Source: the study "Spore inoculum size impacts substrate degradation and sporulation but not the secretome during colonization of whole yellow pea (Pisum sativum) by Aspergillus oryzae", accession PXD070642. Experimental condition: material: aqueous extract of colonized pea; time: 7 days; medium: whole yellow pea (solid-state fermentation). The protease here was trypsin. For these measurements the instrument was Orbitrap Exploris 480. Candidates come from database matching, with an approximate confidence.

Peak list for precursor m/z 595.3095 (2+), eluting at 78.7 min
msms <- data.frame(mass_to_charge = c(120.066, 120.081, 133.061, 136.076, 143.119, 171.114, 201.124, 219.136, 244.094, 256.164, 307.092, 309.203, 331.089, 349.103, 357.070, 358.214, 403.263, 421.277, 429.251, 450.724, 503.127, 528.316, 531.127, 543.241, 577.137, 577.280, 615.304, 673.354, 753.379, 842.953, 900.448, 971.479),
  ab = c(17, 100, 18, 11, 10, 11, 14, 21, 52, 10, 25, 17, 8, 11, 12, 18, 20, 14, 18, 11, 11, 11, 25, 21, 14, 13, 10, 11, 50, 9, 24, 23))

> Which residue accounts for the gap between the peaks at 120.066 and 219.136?
They sit 99.070 apart, and that matches valine (V) (residue mass 99.068).

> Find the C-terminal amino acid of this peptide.
Threonine, written T.

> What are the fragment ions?
120.066 y1, 219.136 y2, 244.094 b2, 543.241 b5, 753.379 b7, 900.448 b8, 971.479 b9, 201.124 y2-H2O, 143.119 int(AV-CO), 171.114 int(AV), 358.214 int(PLF), 429.251 int(APLF), 528.316 int(PLFAV), 120.081 Imm-F

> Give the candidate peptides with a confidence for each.
DQLDAPLFAVT
Match confidence: 99%

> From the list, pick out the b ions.
b2, b5, b7, b8 and b9.

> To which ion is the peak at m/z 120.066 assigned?
At m/z 120.066: y1, corresponding to the last residue (T), charge 1+.